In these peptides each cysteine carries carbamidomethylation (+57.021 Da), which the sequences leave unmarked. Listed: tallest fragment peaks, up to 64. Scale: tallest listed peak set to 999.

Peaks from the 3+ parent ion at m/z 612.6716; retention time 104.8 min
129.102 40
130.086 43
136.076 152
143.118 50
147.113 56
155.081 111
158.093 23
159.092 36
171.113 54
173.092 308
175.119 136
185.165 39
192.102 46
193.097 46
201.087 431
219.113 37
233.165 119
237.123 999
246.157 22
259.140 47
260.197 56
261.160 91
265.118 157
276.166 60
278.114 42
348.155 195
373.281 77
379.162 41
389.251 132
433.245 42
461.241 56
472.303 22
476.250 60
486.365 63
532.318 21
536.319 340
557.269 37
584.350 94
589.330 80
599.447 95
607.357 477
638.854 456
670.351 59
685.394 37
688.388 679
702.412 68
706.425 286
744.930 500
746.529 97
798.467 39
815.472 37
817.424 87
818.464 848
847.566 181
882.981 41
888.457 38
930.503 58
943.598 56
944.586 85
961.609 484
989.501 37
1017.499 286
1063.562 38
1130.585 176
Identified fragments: 143.118 = internal-VA-CO; 158.093 = y1-NH3; 171.113 = internal-VA; 173.092 = a2; 175.119 = y1; 201.087 = b2; 219.113 = internal-AF; 233.165 = internal-FL-CO; 259.140 = y2-NH3; 261.160 = internal-FL; 276.166 = y2; 348.155 = b3; 389.251 = y3; 433.245 = a4; 461.241 = b4; 536.319 = y4; 607.357 = y5; 638.854 = y11 2+; 688.388 = y12 2+; 706.425 = y6; 744.930 = y13 2+; 818.464 = y14 2+; 882.981 = y15 2+; 888.457 = b8; 989.501 = a9; 1017.499 = b9; 1130.585 = b10
Ranking:
1. AEFLVGRDEIVAFLTR	almost certain
PTMs: none | Backbone bonds with an ion: 13 of 15 | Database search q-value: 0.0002 | Neutral mass: 1834.993 Da | Stretches of unproven order: G6-D8

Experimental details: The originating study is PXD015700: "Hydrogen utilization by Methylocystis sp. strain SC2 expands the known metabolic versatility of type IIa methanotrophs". Species of origin: Methylocystis hydrogenophila. Cell pellets lysed by sonication in 2% sodium deoxycholate with TCEP at 95 °C, alkylated with iodoacetamide, digested with LysC and trypsin, SDC removed with TFA, C18 desalted; label-free LC-MS/MS on Q Exactive. Sample conditions: strain: SC2; material: cells. Proteins were digested with trypsin. The spectra were recorded on Q Exactive.